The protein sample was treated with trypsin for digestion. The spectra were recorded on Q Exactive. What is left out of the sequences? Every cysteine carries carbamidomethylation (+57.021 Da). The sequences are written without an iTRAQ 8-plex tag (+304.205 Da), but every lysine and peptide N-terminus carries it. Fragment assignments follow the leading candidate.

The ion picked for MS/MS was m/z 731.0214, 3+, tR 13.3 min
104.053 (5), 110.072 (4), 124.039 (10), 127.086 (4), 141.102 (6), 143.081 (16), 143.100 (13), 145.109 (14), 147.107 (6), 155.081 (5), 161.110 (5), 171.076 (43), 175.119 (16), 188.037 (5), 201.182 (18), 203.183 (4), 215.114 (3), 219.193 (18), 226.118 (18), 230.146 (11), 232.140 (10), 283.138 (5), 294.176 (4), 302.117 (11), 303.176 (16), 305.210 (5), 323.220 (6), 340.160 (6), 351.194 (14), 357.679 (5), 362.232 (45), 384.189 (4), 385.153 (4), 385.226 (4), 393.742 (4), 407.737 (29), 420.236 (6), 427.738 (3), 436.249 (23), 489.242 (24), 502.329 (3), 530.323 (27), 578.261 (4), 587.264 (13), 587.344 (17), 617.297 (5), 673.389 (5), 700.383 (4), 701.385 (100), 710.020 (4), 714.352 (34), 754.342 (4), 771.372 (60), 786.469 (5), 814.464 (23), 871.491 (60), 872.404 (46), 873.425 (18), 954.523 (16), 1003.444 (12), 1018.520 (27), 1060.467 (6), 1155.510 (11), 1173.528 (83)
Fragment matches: {"y1": 175.119, "y2": 232.140, "y3": 303.176, "y5": 489.242, "y6": 617.297, "y7": 714.352, "y7++": 357.679, "y8": 771.372, "y12": 1173.528, "y12++": 587.264, "b1": 362.232, "b3": 530.323, "b4": 587.344, "b5": 701.385, "b6": 814.464, "b7": 871.491, "b8": 1018.520, "y2-NH3": 215.114, "y8-NH3": 754.342, "y12-H2O": 1155.510, "y12-H2O++": 578.261, "b8-CH4SO": 954.523, "a3": 502.329, "a5": 673.389, "a6": 786.469, "internal-PG-CO": 127.086, "internal-PG": 155.081, "internal-PQ": 226.118, "internal-GPQ": 283.138, "internal-GM(ox)P": 302.117, "internal-PAGN": 340.160, "internal-TGPQ": 384.189, "M immonium": 104.053, "cleaved tag": 305.210}
Hits:
  GPAGNIGM(ox)PGM(ox)TGPQGEAGR, 0.60
  GPAGNIGM(ox)P(ox)GMTGPQGEAGR, 0.40
Taxon: Ctenopharyngodon idella
Observed mass: 2190.042 Da